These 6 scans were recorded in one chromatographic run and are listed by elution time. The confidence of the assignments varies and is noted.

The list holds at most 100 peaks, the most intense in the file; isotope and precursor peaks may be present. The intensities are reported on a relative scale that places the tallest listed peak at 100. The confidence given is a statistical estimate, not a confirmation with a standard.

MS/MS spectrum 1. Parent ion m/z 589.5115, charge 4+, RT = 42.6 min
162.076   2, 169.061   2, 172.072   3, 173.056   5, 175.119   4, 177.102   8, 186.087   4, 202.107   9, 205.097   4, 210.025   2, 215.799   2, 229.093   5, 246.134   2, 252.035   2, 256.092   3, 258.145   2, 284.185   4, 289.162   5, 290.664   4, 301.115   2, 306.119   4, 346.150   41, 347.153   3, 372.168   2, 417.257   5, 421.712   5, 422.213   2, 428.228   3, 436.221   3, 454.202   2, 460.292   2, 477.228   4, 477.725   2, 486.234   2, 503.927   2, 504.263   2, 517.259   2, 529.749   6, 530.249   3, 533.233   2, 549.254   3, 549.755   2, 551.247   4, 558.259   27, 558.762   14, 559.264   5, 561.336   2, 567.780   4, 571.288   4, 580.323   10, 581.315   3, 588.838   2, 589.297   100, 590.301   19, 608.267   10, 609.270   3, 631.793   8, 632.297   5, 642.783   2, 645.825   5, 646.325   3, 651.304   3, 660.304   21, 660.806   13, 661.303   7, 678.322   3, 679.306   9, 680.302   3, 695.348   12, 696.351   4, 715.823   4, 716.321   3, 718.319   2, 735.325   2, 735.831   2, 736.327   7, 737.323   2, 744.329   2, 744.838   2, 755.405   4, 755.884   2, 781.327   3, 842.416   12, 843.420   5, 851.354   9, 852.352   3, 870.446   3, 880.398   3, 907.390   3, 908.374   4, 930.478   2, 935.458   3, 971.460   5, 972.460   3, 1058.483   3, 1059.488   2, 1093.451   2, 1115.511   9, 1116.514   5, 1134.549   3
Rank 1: KSGYN[Deamidated]GAGDGQGFGSEFDYKNR
Confidence in the match: 0.98
Lower-ranked matches: -
Bonds covered: 18 of 21 | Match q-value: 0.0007 | Measured neutral mass: 2354.017 Da | Order not shown by the fragments: K1-Y4
Explained peaks: y1 +R at 175.12, y2 +N at 289.16, y3 +K at 417.26, y4 +Y at 580.32, y4++ at 290.66, y5 +D at 695.35, y6 +F at 842.42, y6++ at 421.71, y7 +E at 971.46, y7++ at 486.23, y8 +S at 1058.48, y8++ at 529.75, y9 +G at 1115.51, y9++ at 558.26, y10++ +F at 631.79, y11++ +G at 660.30, b4 at 436.22, b5 +N[Deamidated] at 551.25, b6 +G at 608.27, b7 +A at 679.31, b8 +G at 736.33, b9 +D at 851.35, b10 +G at 908.37, b12 +QG at 1093.45, y5-NH3 at 678.32, y7-H2O++ at 477.23, y9-H2O++ at 549.25, y11-H2O++ at 651.30, y12-NH3++ at 715.82, y13-NH3++ at 744.33, b5-H2O at 533.23, b8-H2O at 718.32, internal N[Deamidated]G at 173.06, internal GF-CO at 177.10, internal GQ at 186.09, internal GF at 205.10, internal DGQ at 301.12, y6++ isotope at 422.21, y7-H2O++ isotope at 477.73, y8++ isotope at 530.25, y9-H2O++ isotope at 549.76, y9++ isotope at 558.76, y9++ 2nd isotope at 559.26, b6 isotope at 609.27, y10++ isotope at 632.30, y11++ isotope at 660.81, y11++ 2nd isotope at 661.30, y5 isotope at 696.35, y12-NH3++ isotope at 716.32, y13-NH3++ isotope at 744.84, y6 isotope at 843.42, b9 isotope at 852.35, y7 isotope at 972.46, y8 isotope at 1059.49, y9 isotope at 1116.51

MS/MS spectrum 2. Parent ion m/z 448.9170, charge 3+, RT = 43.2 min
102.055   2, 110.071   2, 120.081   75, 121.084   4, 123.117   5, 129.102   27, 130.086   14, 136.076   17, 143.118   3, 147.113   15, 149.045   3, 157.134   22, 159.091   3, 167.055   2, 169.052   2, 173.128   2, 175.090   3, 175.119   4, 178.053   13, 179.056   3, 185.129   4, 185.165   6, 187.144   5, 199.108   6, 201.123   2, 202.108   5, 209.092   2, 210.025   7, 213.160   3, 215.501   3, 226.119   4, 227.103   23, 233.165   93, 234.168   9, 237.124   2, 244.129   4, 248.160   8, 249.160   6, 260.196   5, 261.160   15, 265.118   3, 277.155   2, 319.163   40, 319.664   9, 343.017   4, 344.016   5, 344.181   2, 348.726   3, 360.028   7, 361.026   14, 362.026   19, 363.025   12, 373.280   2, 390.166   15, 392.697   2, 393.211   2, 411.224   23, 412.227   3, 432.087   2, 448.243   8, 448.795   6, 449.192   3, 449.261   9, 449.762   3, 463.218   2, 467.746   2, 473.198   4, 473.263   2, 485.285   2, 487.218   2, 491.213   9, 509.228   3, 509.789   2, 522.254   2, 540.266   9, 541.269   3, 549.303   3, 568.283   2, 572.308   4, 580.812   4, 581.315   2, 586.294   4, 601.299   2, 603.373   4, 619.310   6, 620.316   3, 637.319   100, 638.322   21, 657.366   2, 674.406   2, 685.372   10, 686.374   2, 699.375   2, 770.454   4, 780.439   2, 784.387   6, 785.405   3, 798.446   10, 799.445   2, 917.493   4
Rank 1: AIDKNQ[Deamidated]ATELLK
Confidence in the match: 0.65
Lower-ranked matches: AIDKN[Deamidated]QATELLK (0.25)
Measured neutral mass: 1343.729 Da
Explained peaks, taking the likeliest candidate: y1 +K at 147.11, y2 +L at 260.20, y3 +L at 373.28, y3++ at 187.14, y5 +TE at 603.37, y6 +A at 674.41, y8 +NQ[Deamidated] at 917.49, y10++ +DK at 580.81, b2 +AI at 185.13, y1-H2O at 129.10, y1-NH3 at 130.09, b4-NH3 at 411.22, a2 at 157.13, E immonium at 102.06, b4-NH3 isotope at 412.23, y10++ isotope at 581.32

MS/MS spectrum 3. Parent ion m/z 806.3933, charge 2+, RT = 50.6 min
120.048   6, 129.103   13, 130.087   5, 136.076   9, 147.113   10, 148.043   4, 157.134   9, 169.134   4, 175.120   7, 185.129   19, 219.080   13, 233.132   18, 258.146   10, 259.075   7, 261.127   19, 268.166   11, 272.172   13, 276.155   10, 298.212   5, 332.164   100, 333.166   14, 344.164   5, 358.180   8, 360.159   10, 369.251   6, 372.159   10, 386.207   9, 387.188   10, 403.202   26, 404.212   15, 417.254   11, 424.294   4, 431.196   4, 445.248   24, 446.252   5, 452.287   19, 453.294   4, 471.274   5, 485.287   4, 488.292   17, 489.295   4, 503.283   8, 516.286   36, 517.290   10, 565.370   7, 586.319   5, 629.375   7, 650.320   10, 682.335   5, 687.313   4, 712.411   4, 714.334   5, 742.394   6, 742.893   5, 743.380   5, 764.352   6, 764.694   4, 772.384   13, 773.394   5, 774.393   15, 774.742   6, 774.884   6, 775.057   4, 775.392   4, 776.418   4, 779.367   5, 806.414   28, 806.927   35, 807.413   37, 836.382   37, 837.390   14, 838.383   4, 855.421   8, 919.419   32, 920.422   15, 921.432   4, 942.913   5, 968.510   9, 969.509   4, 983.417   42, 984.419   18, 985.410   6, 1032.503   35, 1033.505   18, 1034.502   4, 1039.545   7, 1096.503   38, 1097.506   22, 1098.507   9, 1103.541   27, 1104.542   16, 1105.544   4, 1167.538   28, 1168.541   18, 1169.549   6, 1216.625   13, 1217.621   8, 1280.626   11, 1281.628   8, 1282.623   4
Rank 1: LAM[Oxidation]LAIMGEM[Dioxidation]VQEK
Confidence in the match: 0.65
Lower-ranked matches: LAM[Oxidation]LAIM[Dioxidation]GEMVQEK (0.20)
Measured neutral mass: 1610.772 Da
Explained peaks, taking the likeliest candidate: y1 +K at 147.11, y2 +E at 276.16, y3 +Q at 404.21, y4 +V at 503.28, y8 at 983.42, y9 +I at 1096.50, y10 +A at 1167.54, y11 +L at 1280.63, y12++ +M[Oxidation] at 714.33, b2 +LA at 185.13, b3 +M[Oxidation] at 332.16, b4 +L at 445.25, b5 +A at 516.29, b6 +I at 629.38, y1-H2O at 129.10, y1-NH3 at 130.09, y2-H2O at 258.15, y3-H2O at 386.21, y3-NH3 at 387.19, y12-CH4SO++ at 682.34, b3-CH4SO at 268.17, b5-CH4SO at 452.29, b6-CH4SO at 565.37, b7-H2O at 742.39, a2 at 157.13, a4 at 417.25, a5 at 488.29, prec-CH4SO++ at 774.39, internal LAI at 298.21, internal AM[Oxidation]LA at 403.20, internal IMGE at 431.20, b3 isotope at 333.17, b4 isotope at 446.25, b5-CH4SO isotope at 453.29, a5 isotope at 489.30, b5 isotope at 517.29, y8 isotope at 984.42, y9 isotope at 1097.51, y9 2nd isotope at 1098.51, y10 isotope at 1168.54, y10 2nd isotope at 1169.55, y11 isotope at 1281.63, y11 2nd isotope at 1282.62

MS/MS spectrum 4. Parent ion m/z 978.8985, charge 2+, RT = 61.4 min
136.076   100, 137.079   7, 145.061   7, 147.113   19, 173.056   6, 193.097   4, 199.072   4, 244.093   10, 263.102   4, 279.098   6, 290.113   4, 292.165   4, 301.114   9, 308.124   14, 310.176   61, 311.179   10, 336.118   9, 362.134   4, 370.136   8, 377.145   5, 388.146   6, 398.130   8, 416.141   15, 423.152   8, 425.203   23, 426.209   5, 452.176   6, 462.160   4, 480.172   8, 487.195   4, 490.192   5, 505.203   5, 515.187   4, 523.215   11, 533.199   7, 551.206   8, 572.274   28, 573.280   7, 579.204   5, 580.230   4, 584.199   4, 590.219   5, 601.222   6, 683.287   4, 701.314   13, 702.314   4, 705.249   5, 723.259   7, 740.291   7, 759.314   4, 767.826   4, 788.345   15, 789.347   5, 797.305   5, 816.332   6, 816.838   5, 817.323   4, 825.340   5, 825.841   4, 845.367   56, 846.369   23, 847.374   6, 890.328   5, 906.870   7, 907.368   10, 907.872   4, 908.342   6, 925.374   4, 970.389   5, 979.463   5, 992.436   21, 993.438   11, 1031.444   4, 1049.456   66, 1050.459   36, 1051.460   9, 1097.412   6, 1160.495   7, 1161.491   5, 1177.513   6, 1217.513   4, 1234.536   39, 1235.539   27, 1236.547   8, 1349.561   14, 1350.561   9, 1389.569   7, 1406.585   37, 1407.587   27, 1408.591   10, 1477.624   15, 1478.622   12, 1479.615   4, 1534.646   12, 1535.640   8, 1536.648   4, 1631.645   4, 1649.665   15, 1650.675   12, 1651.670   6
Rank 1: SGYN[Deamidated]GAGDGQGFGSEFDYK
Confidence in the match: 0.99
Lower-ranked matches: -
Bonds covered: 17 of 18 | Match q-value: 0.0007 | Measured neutral mass: 1955.782 Da | Order not shown by the fragments: S1-G2
Explained peaks: y1 +K at 147.11, y2 +Y at 310.18, y3 +D at 425.20, y4 +F at 572.27, y5 +E at 701.31, y6 +S at 788.35, y7 +G at 845.37, y8 +F at 992.44, y9 +G at 1049.46, y10 +Q at 1177.51, y11 +G at 1234.54, y12 +D at 1349.56, y13 +G at 1406.59, y14 +A at 1477.62, y15 +G at 1534.65, y15++ at 767.83, y16 +N[Deamidated] at 1649.67, y16++ at 825.34, y17++ +Y at 906.87, b2 +SG at 145.06, b3 +Y at 308.12, b4 +N[Deamidated] at 423.15, b5 +G at 480.17, b6 +A at 551.21, b8 +GD at 723.26, b10 +GQ at 908.34, y2-H2O at 292.17, y9-H2O at 1031.44, y10-NH3 at 1160.50, y11-NH3 at 1217.51, y13-NH3 at 1389.57, y15-NH3++ at 759.31, y16-H2O++ at 816.33, b3-H2O at 290.11, b5-H2O at 462.16, b6-H2O at 533.20, b7-H2O at 590.22, b8-H2O at 705.25, b10-H2O at 890.33, a5 at 452.18, a6 at 523.22, prec-NH3++ at 970.39, internal N[Deamidated]G at 173.06, internal N[Deamidated]GA at 244.09, internal FD at 263.10, internal YN[Deamidated] at 279.10, internal DGQ at 301.11, internal GYN[Deamidated] at 336.12, Y immonium at 136.08, Y immonium isotope at 137.08, y2 isotope at 311.18, y3 isotope at 426.21, y4 isotope at 573.28, y5 isotope at 702.31, y6 isotope at 789.35, y16-H2O++ isotope at 816.84, y16++ isotope at 825.84, y7 isotope at 846.37, y7 2nd isotope at 847.37, y17++ isotope at 907.37, y17++ 2nd isotope at 907.87, y8 isotope at 993.44, y9 isotope at 1050.46, y9 2nd isotope at 1051.46, y10-NH3 isotope at 1161.49, y11 isotope at 1235.54, y11 2nd isotope at 1236.55, y12 isotope at 1350.56, y13 isotope at 1407.59, y13 2nd isotope at 1408.59, y14 isotope at 1478.62, y14 2nd isotope at 1479.62, y15 isotope at 1535.64, y15 2nd isotope at 1536.65, y16 isotope at 1650.68, y16 2nd isotope at 1651.67

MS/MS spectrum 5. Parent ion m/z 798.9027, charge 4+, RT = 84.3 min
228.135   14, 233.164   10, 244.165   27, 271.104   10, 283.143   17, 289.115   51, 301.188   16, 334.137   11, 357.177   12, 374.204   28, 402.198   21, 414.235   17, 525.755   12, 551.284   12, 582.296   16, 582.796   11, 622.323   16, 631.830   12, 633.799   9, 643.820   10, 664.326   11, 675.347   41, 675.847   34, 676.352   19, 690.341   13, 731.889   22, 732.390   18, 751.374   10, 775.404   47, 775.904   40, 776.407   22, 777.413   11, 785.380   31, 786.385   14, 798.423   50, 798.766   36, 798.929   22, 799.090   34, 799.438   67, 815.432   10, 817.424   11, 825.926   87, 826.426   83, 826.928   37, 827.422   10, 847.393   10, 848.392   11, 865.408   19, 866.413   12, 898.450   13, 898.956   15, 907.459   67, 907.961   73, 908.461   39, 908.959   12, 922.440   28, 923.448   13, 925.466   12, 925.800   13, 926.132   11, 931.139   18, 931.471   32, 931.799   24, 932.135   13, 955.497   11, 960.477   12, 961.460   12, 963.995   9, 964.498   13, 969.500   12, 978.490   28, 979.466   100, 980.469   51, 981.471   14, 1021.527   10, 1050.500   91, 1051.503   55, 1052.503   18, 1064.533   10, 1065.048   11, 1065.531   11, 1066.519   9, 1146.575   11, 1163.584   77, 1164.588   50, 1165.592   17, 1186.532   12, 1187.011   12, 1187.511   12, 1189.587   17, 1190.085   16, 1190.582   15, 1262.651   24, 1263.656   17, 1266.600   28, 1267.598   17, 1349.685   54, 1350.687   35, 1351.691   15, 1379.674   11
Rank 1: SSNIN[Deamidated]GKLSYSNLYTSISVLAGHYASYGPK
Confidence in the match: 0.90
Lower-ranked matches: -
Bonds covered: 20 of 29 | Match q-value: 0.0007 | Measured neutral mass: 3191.582 Da | Order not shown by the fragments: S1-N3, N5-L8, S9-Y10, S11-N12, S26-Y27, P29-K30
Explained peaks: y2 +PK at 244.17, y3 +G at 301.19, y5 +SY at 551.28, y6 +A at 622.32, y7 +Y at 785.38, y8 +H at 922.44, y9 +G at 979.47, y10 +A at 1050.50, y10++ at 525.76, y11 +L at 1163.58, y11++ at 582.30, y12 +V at 1262.65, y12++ at 631.83, y13 +S at 1349.69, y13++ at 675.35, y14++ +I at 731.89, y15++ +S at 775.40, y16++ +T at 825.93, y17++ +Y at 907.46, y18++ +L at 964.00, y20++ +SN at 1064.53, y22++ +SY at 1189.59, y26+++ at 931.14, b3 +SSN at 289.12, b4 +I at 402.20, b8 at 815.43, b10 +SY at 1065.53, b12 +SN at 1266.60, b12++ at 633.80, b13 +L at 1379.67, b13++ at 690.34, y9-H2O at 961.46, y16-NH3++ at 817.42, y17-H2O++ at 898.45, y18-NH3++ at 955.50, b3-H2O at 271.10, a4 at 374.20, a13 at 1351.69, internal NI at 228.14, internal IN[Deamidated]GK at 414.24, y11++ isotope at 582.80, y13++ isotope at 675.85, y13++ 2nd isotope at 676.35, y14++ isotope at 732.39, y15++ isotope at 775.90, y15++ 2nd isotope at 776.41, y7 isotope at 786.39, y16++ isotope at 826.43, y16++ 2nd isotope at 826.93, y17-H2O++ isotope at 898.96, y17++ isotope at 907.96, y17++ 2nd isotope at 908.46, y17++ 3rd isotope at 908.96, y8 isotope at 923.45, y26+++ isotope at 931.47, y26+++ 2nd isotope at 931.80, y26+++ 3rd isotope at 932.14, y18++ isotope at 964.50, y9 isotope at 980.47, y9 2nd isotope at 981.47, y10 isotope at 1051.50, y10 2nd isotope at 1052.50, y11 isotope at 1164.59, y11 2nd isotope at 1165.59, y22++ isotope at 1190.09, y22++ 2nd isotope at 1190.58, y12 isotope at 1263.66, b12 isotope at 1267.60, y13 isotope at 1350.69

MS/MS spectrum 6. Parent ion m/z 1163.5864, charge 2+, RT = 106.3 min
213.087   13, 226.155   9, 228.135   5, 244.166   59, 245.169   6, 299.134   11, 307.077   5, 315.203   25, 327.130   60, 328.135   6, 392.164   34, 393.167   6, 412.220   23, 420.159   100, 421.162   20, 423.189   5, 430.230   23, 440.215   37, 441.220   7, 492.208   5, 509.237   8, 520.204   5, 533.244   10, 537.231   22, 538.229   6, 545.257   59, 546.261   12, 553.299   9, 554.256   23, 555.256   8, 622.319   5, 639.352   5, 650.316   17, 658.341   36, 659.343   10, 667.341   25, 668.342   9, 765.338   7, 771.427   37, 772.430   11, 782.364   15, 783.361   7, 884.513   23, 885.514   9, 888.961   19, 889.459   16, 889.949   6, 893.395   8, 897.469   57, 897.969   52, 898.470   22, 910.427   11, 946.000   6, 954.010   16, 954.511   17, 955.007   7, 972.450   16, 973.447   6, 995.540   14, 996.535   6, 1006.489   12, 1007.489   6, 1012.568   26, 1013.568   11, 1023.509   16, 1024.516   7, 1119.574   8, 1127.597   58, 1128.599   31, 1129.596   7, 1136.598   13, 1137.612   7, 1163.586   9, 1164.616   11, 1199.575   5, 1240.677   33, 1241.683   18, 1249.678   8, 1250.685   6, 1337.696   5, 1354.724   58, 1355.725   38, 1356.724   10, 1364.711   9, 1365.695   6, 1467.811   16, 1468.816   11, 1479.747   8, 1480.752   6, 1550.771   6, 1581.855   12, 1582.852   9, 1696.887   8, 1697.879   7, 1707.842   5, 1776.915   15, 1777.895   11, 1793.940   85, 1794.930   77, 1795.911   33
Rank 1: C[Pyro-carbamidomethyl]YILPDNLNLDQLLIDDAPK
Confidence in the match: 0.75
Lower-ranked matches: -
Measured neutral mass: 2325.158 Da
Explained peaks: y2 +PK at 244.17, y3 +A at 315.20, y4 +D at 430.23, y5 +D at 545.26, y6 +I at 658.34, y7 +L at 771.43, y8 +L at 884.51, y9 +Q at 1012.57, y10 +D at 1127.60, y11 +L at 1240.68, y12 +N at 1354.72, y13 +L at 1467.81, y14 +N at 1581.86, y15 +D at 1696.89, y16 +P at 1793.94, y16++ at 897.47, y17++ +L at 954.01, b2 +C[Pyro-carbamidomethyl]Y at 307.08, b3 +I at 420.16, b4 +L at 533.24, b8 at 972.45, b10 +NL at 1199.58, y2-H2O at 226.16, y4-H2O at 412.22, y9-NH3 at 995.54, y12-NH3 at 1337.70, y16-NH3 at 1776.92, y16-NH3++ at 888.96, a3 at 392.16, prec++ at 1163.59, internal PD at 213.09, internal NL at 228.14, internal PDN at 327.13, internal LPDN at 440.22, internal PDNLN at 554.26, internal PDNLNL at 667.34, y2 isotope at 245.17, internal PDN isotope at 328.14, a3 isotope at 393.17, b3 isotope at 421.16, internal LPDN isotope at 441.22, y5 isotope at 546.26, internal PDNLN isotope at 555.26, y6 isotope at 659.34, internal PDNLNL isotope at 668.34, y7 isotope at 772.43, y8 isotope at 885.51, y16-NH3++ isotope at 889.46, y16++ isotope at 897.97, y16++ 2nd isotope at 898.47, y17++ isotope at 954.51, y17++ 2nd isotope at 955.01, b8 isotope at 973.45, y9-NH3 isotope at 996.54, y9 isotope at 1013.57, y10 isotope at 1128.60, y10 2nd isotope at 1129.60, y11 isotope at 1241.68, y12 isotope at 1355.73, y12 2nd isotope at 1356.72, y13 isotope at 1468.82, y14 isotope at 1582.85, y15 isotope at 1697.88, y16 isotope at 1794.93

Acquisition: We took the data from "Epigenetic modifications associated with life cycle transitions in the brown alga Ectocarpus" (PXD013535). organism=Ectocarpus siliculosus. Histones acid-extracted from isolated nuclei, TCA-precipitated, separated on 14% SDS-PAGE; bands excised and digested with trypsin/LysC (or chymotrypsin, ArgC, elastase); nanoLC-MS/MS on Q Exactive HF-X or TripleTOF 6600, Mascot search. Conditions of this sample: strain: Ec32; material: histones from isolated nuclei; extract: acid-extracted histones, SDS-PAGE gel band, protease digest. Digestion was done with trypsin. The measurements used Q Exactive HF-X as the mass spectrometer and HCD for fragmentation.